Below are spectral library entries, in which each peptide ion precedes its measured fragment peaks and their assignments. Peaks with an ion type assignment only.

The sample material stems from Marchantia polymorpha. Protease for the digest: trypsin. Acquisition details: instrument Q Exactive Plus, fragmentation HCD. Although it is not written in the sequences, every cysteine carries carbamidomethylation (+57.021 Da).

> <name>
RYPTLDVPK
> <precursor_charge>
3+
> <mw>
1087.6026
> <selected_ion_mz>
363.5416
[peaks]
101.108=4 = K immonium
112.087=3 = R-NH3 immonium
129.102=38 = y1-H2O
130.086=13 = y1-NH3
136.076=7 = Y immonium
147.113=26 = y1
197.129=5 = int. VP
226.155=13 = y2-H2O
244.165=100 = y2
250.634=4 = b4-H2O++
286.174=3 = y5++
292.175=15 = a2
320.171=64 = b2
343.234=12 = y3
357.537=3 = parent-H2O+++
440.249=3 = y4-H2O
441.233=3 = y4-NH3
458.260=22 = y4
490.278=10 = a4
500.260=28 = b4-H2O
518.272=27 = b4
571.345=9 = y5
728.372=12 = b6-H2O
746.379=3 = b6
How sure: very strong, 99%

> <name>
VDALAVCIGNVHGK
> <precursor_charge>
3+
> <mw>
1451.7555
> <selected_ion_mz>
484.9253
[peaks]
110.071=19 = H immonium
129.102=45 = y1-H2O
130.086=16 = y1-NH3
133.043=39 = C(cam) immonium
147.113=24 = y1
187.107=58 = a2
204.134=33 = y2
215.102=92 = b2
256.165=36 = int. ALA
258.144=15 = a3
286.138=39 = b3
300.154=53 = int. DAL
331.141=20 = int. AVC
341.191=51 = y3
371.191=53 = int. DALA
408.199=12 = int. GNVH
442.722=37 = y8++
492.256=16 = y9++
527.774=17 = y10++
611.325=96 = y6
724.408=55 = y7
867.413=15 = y8-NH3
884.438=100 = y8
983.505=41 = y9
1054.543=28 = y10
How sure: very strong, 99%

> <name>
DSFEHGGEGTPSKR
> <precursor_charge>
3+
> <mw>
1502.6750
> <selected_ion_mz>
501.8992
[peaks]
102.055=6 = E immonium
110.071=27 = H immonium
112.087=3 = R-NH3 immonium
115.051=5 = int. GG
120.081=43 = F immonium
131.082=6 = int. GT-CO
159.077=5 = int. GT
175.071=33 = a2
175.119=28 = y1
195.088=5 = int. HG
203.066=15 = b2
244.152=69 = y4++
249.098=4 = int. EH-H2O
267.109=6 = int. EH
277.119=4 = int. FE
294.677=4 = y5++
303.214=5 = y2
314.182=8 = y6-H2O++
332.124=7 = b3-H2O
390.245=18 = y3
414.179=4 = int. FEH
434.545=6 = y12+++
435.726=7 = y9-H2O++
444.730=12 = y9++
463.557=6 = y13+++
470.274=4 = y4-NH3
487.298=100 = y4
495.894=22 = parent-H2O+++
504.254=16 = y10-H2O++
513.259=41 = y10++
568.773=12 = y11-H2O++
577.780=10 = y11++
616.235=4 = b5
642.311=6 = y12-H2O++
645.370=10 = y6
651.315=20 = y12++
694.833=5 = y13++
730.284=4 = b7
831.439=4 = y8
859.313=8 = b8
888.461=13 = y9
916.339=15 = b9
999.382=6 = b10-H2O
How sure: very strong, 99%

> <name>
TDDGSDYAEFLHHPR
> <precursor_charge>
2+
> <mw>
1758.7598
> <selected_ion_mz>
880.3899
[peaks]
175.118=18 = y1
217.081=9 = b2
272.171=100 = y2
409.230=63 = y3
546.289=40 = y4
573.175=7 = b6-H2O
585.293=16 = y9++
591.180=11 = b6
642.807=10 = y10++
659.371=24 = y5
714.836=34 = y12++
772.339=26 = y13++
806.441=26 = y6
829.862=8 = y14++
935.479=34 = y7
1006.515=34 = y8
1169.593=31 = y9
1284.594=17 = y10
1351.523=9 = b12
1488.584=17 = b13
How sure: very strong, 99%